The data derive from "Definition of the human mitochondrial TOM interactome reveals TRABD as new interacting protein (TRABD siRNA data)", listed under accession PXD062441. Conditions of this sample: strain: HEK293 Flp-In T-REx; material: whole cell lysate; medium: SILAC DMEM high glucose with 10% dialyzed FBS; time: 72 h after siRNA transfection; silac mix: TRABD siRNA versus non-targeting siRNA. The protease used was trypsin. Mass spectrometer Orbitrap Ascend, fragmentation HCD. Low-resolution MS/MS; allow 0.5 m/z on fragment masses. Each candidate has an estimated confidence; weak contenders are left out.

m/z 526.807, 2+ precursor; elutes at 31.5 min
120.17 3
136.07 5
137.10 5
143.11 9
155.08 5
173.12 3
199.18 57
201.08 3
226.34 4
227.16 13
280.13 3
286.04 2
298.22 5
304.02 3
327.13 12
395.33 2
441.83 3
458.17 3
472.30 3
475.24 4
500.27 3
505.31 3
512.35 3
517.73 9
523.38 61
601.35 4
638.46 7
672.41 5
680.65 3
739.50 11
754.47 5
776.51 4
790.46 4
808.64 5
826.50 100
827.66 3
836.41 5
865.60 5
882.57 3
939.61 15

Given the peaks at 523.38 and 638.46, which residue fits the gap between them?
The residue mass of aspartate (D) is 115.03, which matches the gap of 115.08.

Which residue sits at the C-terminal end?
K (lysine).

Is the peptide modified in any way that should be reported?
Yes: a heavy SILAC label on K10.

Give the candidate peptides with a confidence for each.
LLSTDPVTAK[Label:13C(6)15N(2)]
Chance of being right: 99%

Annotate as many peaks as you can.
y1-18 137.10
y1 155.08
a2 199.18
y2 226.34
b2 227.16
y3 327.13
y5-18 505.31
b5-18 512.35
precursor-18(2+) 517.73
y5 523.38
y6 638.46
y7 739.50
y8 826.50
y8 13C 827.66
y9 939.61

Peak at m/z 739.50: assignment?
The signal at m/z 739.50 corresponds to y7, namely the last 7 residues (TDPVTAK), charge 1+.

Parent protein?
AP-2 complex subunit beta (AP2B1, P63010), residues 529 to 538.

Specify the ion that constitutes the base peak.
At m/z 826.50 the ion is y8, which denotes the last 8 residues (STDPVTAK), charge 1+.